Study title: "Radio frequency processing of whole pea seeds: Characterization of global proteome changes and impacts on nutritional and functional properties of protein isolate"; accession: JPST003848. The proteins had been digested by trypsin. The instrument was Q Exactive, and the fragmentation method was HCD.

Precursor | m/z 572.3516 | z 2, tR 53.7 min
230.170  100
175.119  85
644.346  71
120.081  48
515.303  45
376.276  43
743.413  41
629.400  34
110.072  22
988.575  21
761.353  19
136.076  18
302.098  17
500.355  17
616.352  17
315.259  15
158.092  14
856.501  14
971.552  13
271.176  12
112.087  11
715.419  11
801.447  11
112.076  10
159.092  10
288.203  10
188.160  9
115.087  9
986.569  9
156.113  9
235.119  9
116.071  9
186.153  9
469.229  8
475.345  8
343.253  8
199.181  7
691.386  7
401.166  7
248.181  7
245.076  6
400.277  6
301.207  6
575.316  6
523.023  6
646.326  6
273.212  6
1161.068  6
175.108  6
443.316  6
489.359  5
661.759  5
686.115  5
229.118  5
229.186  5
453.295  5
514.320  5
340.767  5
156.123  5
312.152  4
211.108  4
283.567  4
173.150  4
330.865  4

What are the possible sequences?
(tmt)-LGDEVLLR
Estimated confidence: confident

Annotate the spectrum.
230.170 -> tag ion, 175.119 -> y1, 644.346 -> b4, 515.303 -> b3, 743.413 -> b5, 629.400 -> y5, 302.098 -> internal GDE, 500.355 -> y4, 616.352 -> a4, 315.259 -> a1, 158.092 -> y1-NH3, 856.501 -> b6, 271.176 -> y2-NH3, 112.087 -> R-NH3 immonium, 715.419 -> a5, 801.447 -> y7, 288.203 -> y2, 343.253 -> b1, 401.166 -> internal GDEV, 400.277 -> b2

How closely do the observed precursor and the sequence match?
The expected m/z is 572.3504, making the error +2.1 ppm.

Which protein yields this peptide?
3-dehydroquinate synthase (KIW84_011916, A0A9D5BG77, Pisum sativum), residues 376 to 383.

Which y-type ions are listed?
y1, y2, y4, y5 and y7.